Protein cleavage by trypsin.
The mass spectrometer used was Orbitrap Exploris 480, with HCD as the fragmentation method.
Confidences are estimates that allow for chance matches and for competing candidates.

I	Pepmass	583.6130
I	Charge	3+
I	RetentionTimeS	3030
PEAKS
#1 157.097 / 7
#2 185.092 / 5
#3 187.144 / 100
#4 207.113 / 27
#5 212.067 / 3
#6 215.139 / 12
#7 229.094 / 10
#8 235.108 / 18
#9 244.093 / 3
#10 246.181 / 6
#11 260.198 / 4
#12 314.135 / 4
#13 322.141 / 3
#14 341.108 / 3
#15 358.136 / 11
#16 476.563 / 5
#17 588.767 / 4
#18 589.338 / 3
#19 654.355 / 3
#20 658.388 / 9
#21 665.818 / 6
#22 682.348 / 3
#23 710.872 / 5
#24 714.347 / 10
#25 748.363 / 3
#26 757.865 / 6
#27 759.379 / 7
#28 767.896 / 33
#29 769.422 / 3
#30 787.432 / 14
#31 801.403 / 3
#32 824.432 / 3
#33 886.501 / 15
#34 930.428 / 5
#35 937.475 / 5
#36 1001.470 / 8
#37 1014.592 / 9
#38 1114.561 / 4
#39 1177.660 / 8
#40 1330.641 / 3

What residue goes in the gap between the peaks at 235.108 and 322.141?
The match is serine (S): gap 87.033, residue mass 87.032.

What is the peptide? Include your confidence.
YASPSELAEM(ox)HQEIK
Confidence in the match: 0.99

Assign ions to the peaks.
207.11: a2
235.11: b2
260.20: y2
314.14: int(PSE)
322.14: b3
654.36: y5
665.82: y11 2+
682.35: y12-CH4SO 2+
714.35: y12 2+
748.36: b7
757.87: y13 2+
801.40: y6
930.43: y7
937.48: y8-CH4SO
1001.47: y8
1114.56: y9
1330.64: y11
Another precursor seems to contribute: TINNEYKVEGNQLVK [z=3] - b2 215.14, y2 246.18, y6 658.39, y7 787.43, y8 886.50, y9 1014.59, y10 1177.66